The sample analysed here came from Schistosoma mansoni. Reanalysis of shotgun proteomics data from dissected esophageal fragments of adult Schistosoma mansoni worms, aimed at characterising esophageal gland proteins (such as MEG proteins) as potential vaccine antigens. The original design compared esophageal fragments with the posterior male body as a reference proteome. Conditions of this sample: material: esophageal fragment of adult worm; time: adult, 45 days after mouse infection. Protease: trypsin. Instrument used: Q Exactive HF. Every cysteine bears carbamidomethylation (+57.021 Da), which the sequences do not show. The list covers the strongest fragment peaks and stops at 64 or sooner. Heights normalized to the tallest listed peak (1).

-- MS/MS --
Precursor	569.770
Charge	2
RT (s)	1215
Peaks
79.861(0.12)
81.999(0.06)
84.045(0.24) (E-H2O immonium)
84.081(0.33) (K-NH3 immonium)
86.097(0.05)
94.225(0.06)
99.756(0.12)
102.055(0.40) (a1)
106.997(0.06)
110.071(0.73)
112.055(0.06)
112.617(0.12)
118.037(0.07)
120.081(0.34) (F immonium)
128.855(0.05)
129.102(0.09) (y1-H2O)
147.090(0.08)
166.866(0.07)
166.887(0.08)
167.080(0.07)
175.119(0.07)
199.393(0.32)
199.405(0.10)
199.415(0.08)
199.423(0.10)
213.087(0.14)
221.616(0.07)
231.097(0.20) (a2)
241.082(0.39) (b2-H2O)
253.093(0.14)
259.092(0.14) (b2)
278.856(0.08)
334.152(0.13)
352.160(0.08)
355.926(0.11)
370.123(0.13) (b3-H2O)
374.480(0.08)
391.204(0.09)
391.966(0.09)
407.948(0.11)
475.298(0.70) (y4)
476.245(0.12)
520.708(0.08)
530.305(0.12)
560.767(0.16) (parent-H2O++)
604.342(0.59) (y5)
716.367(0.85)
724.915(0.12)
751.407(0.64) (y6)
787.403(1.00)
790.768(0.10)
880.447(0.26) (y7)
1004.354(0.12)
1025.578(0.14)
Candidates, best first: {"EEEFEATRK": "98%"}
Modified residues: none
Calculated monoisotopic mass: 1137.5302 Da
Share of listed intensity explained: 42%
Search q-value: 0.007
Measured neutral mass: 1137.525 Da